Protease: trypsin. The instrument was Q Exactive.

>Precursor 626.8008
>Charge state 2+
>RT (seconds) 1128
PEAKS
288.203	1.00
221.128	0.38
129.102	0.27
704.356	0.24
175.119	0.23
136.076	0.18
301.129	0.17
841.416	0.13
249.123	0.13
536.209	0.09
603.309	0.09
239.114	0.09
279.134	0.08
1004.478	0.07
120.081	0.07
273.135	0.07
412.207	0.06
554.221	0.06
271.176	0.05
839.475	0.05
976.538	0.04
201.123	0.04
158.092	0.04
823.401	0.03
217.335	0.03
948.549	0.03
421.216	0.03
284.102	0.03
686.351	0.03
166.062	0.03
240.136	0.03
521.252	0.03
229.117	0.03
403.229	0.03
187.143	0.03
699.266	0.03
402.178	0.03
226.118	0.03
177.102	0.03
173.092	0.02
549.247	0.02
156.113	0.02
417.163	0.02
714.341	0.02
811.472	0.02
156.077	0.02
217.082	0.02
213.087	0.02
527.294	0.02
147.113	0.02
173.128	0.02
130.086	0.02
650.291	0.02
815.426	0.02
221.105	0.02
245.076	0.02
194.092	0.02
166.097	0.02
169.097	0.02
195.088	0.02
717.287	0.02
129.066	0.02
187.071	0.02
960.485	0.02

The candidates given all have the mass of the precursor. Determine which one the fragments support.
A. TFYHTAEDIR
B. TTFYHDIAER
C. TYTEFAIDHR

A, TFYHTAEDIR. For the b and y ions, the match counts are 11 for A, 3 for B and 1 for C.

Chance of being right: 0.99
Annotation: imm(F) at 120.081 | imm(Y) at 136.076 | y(1)-NH3 at 158.092 | TA internal at 173.092 | y(1) at 175.119 | DI-CO internal at 201.123 | ED-CO internal at 217.082 | HT-H2O internal at 221.105 | a(2) at 221.128 | DI internal at 229.117 | HT internal at 239.114 | ED internal at 245.076 | b(2) at 249.123 | y(2)-NH3 at 271.176 | YH-CO internal at 273.135 | y(2) at 288.203 | YH internal at 301.129 | YHT internal at 402.178 | y(3) at 403.229 | y(7)-H2O^2 at 412.207 | TAED internal at 417.163 | y(7)^2 at 421.216 | a(4) at 521.252 | b(4) at 549.247 | y(5) at 603.309 | b(5) at 650.291 | y(6)-H2O at 686.351 | y(6) at 704.356 | y(7)-H2O at 823.401 | y(7) at 841.416 | y(8) at 1004.478